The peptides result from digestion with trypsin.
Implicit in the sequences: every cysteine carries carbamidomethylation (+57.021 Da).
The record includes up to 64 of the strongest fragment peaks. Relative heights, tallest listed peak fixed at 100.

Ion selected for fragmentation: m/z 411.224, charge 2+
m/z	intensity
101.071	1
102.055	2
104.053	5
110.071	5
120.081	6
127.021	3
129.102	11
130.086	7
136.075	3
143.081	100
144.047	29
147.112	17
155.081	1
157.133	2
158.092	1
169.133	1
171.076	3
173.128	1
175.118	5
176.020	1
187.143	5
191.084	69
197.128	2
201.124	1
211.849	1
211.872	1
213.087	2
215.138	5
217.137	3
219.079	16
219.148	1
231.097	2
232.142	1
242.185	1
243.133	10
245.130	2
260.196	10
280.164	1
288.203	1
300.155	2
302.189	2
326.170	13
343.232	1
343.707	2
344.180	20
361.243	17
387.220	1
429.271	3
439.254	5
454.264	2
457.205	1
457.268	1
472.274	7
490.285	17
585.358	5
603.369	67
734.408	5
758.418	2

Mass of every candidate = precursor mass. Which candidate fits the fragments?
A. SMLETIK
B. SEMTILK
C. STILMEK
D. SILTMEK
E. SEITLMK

Candidate A: SMLETIK. Count of matched b and y ions: 8 for A, 3 for B, 2 for C, 3 for D and 2 for E.

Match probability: 99%
Peaks accounted for:
102.055	imm(E)
104.053	imm(M)
129.102	y1-H2O
130.086	y1-NH3
147.112	y1
187.143	int TI-CO
191.084	a2
197.128	int TI-H2O
213.087	int ET-H2O
215.138	int TI
217.137	int ML-CO
219.079	b2
231.097	int ET
242.185	y2-H2O
243.133	int LE
245.130	int ML
260.196	y2
302.189	y5 2+
326.170	int LET-H2O
343.232	y3-H2O
344.180	int LET
361.243	y3
457.268	int LETI
472.274	y4-H2O
490.285	y4
585.358	y5-H2O
603.369	y5
734.408	y6